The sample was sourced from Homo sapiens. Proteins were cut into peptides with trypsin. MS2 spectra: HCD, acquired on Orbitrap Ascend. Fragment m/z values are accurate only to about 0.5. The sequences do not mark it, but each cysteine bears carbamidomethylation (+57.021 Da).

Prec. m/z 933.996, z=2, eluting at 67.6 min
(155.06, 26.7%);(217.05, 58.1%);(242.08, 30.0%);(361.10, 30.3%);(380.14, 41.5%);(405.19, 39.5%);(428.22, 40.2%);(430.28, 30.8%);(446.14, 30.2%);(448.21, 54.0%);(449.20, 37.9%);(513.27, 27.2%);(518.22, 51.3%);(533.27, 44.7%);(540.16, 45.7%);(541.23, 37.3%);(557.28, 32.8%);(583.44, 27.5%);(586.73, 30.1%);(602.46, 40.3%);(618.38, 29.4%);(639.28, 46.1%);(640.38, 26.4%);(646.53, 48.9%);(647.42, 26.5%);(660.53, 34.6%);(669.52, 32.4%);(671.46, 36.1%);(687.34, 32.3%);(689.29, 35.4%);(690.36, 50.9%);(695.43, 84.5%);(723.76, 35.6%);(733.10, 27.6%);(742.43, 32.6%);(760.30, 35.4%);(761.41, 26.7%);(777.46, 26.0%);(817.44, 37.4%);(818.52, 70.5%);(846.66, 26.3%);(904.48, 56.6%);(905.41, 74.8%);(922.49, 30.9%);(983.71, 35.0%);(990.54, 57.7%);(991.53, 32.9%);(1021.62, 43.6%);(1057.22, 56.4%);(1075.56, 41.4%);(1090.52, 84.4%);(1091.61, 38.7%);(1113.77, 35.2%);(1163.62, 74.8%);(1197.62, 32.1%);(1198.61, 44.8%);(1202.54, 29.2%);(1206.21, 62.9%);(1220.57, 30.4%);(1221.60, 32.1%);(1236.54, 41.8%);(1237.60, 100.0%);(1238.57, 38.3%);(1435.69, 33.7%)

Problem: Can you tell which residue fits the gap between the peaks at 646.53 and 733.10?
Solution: The gap comes to 86.57. The residue that fits is serine (S), residue mass 87.03.

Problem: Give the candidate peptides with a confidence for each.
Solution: CPFGALSIVNLPSNLEK[Label:13C(6)15N(2)]
ID confidence: high, 99%
Competing matches: n/a

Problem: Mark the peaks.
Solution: 155.06 is y1; 695.43 is y6; 922.49 is y8; 1021.62 is y9; 1221.60 is y11; 405.19 is b3; 533.27 is b5; 646.53 is b6; 733.10 is b7; 846.66 is b8; 618.38 is a6; 647.42 is b6 isotope

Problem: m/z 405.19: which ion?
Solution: It is b3 at m/z 405.19: the first 3 residues (CPF), charge 1+.

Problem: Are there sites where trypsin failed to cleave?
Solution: The peptide contains none.

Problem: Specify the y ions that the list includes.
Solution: y1, y6, y8, y9 and y11.

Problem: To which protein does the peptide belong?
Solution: ATP-binding cassette sub-family E member 1 (ABCE1, P61221), residues 65 to 81.